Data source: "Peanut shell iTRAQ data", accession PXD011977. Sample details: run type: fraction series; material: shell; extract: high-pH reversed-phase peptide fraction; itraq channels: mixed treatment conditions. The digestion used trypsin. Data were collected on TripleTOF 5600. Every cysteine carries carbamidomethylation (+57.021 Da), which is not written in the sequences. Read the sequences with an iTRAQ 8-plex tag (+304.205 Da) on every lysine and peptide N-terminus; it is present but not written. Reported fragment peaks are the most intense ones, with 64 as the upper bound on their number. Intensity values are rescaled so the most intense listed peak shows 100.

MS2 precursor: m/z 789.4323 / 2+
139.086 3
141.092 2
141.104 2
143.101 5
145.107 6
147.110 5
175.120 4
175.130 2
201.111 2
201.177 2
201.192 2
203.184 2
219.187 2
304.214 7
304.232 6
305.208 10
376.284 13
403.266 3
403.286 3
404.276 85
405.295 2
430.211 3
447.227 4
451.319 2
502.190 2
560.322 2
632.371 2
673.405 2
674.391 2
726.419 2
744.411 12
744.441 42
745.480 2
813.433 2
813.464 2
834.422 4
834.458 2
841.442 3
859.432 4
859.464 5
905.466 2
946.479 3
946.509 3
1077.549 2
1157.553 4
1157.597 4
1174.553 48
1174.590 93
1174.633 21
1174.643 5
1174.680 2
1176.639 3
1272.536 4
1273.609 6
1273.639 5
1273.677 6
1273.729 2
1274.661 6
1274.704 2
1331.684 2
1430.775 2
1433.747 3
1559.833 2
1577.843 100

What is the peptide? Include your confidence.
- VPMSN[+0.9840]ALISGQR (99%)

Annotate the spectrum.
y(11) = 1174.59; b(1) = 404.28; y(7) = 744.44; a(1) = 376.28; y(8) = 859.46; y(4) = 447.23; y(11)-NH3 = 1157.55; b(5) = 834.42; y(1) = 175.12; y(9) = 946.51; y(8)-H2O = 841.44; y(4)-NH3 = 430.21; y(6) = 673.41; y(10) = 1077.55; b(3) = 632.37; y(5) = 560.32; y(7)-H2O = 726.42; b(6) = 905.47

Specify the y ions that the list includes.
y1, y4, y5, y6, y7, y8, y9, y10 and y11.